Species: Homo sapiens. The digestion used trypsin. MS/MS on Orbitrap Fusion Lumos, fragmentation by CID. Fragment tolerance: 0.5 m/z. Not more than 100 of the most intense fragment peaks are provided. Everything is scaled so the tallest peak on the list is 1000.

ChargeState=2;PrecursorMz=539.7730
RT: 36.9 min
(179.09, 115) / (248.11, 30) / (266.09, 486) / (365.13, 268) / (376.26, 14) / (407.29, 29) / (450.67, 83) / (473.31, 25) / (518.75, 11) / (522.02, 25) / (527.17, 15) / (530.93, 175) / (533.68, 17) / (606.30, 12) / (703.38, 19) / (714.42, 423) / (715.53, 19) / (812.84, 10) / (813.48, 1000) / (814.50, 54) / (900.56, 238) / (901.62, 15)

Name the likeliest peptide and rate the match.
1. (tmt)-NEAGIVSC(cam), 99%

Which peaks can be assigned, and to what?
b6	813.48
y2	266.09
b5	714.42
y3	365.13
b7	900.56
prec-H2O(2+)	530.93
y1	179.09
b6 M+1	814.50
y2-H2O	248.11
b2	473.31
b5 M+1	715.53
b7 M+1	901.62

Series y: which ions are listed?
y1, y2 and y3.

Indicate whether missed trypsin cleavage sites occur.
No site was missed.